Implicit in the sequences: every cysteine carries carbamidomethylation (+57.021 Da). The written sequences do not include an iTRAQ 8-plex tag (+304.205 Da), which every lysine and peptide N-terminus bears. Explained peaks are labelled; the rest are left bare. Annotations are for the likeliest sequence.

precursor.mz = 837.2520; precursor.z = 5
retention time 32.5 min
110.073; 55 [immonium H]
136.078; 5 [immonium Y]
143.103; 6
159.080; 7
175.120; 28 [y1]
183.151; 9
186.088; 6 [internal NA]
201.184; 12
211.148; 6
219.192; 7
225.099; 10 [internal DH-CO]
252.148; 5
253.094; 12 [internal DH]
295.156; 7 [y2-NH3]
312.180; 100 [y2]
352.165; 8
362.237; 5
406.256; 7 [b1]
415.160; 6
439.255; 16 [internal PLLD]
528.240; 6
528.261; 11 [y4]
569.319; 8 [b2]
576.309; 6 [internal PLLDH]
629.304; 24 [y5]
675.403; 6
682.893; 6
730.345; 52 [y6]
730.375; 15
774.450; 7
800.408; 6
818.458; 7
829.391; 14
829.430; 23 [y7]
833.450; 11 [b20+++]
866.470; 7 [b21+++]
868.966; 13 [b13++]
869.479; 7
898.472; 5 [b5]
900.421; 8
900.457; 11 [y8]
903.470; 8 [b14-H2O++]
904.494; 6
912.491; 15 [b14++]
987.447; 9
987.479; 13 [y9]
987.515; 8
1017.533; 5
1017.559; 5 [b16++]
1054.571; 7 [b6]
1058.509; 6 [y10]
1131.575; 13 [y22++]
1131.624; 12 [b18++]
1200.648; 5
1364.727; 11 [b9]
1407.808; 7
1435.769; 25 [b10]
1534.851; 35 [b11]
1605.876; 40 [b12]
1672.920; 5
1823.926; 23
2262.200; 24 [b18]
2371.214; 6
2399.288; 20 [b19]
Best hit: TYVTERPVNAVAMSPLLDHVVIGGGQDASAVTTTDHR (confidence 99%)
Elemental formula: C173[13C]7H293N52[15N]O59S | Calculated mass: 4181.1482 Da | Mass error: +18.0 ppm | Share of listed intensity explained: 74% | Bond coverage: 25 of 36 | Protein match: Eukaryotic translation initiation factor 3 subunit I (Ahy_B03g061977, A0A444ZSN4) | Position in protein: 228-264 | Organism: Arachis hypogaea | Neutral mass: 4181.224 Da | Order not fixed by the main ion series: V3-E5, P7-N9, L17-D18, I22-D27, T34-D35

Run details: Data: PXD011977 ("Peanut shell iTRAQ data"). The specimen is from Arachis hypogaea. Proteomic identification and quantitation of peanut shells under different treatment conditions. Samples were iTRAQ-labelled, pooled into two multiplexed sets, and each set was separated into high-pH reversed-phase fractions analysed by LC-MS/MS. The protease used was trypsin. The instrument used was TripleTOF 5600.